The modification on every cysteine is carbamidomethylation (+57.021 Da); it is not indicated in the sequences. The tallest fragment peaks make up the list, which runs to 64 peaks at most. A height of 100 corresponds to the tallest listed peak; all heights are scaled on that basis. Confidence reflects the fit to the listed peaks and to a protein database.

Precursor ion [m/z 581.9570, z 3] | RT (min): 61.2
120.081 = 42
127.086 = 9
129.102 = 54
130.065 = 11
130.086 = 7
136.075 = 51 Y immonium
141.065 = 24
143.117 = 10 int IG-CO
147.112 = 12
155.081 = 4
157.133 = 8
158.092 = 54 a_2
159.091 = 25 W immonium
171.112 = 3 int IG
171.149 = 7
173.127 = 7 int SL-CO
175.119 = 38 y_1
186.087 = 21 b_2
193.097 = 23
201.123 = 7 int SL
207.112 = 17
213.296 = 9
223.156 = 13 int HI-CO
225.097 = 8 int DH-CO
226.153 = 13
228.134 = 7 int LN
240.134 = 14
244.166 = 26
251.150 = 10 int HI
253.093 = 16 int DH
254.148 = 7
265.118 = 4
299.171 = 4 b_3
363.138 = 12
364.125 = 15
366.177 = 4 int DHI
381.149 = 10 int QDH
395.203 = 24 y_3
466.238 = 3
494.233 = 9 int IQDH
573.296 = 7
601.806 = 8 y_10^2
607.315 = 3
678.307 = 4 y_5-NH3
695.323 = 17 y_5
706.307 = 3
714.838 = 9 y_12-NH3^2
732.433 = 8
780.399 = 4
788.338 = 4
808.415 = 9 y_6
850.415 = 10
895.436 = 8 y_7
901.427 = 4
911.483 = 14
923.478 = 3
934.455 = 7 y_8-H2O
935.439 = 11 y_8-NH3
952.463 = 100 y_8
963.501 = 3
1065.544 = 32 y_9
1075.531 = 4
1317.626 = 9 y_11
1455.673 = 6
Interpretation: NAIQDHIGSLNWGYR (0.99)
Molecular formula: C77H114N24O23; Calculated monoisotopic mass: 1742.8489 Da; Error: +0.2 ppm; Matched intensity: 57%; Backbone bonds with an ion: 11 of 14; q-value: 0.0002; Protein match: Uncharacterized protein (DPMN_121039, A0A9D4JP42); Protein positions: 246-260; Organism: Dreissena polymorpha; Neutral mass: 1742.849 Da; Order not fixed by the main ion series: N1-A2, N11-W12, G13-Y14

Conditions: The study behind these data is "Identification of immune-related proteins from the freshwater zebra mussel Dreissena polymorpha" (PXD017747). The sample derives from Dreissena polymorpha. The peptides come from proteins digested with trypsin. Data acquired on Q Exactive HF.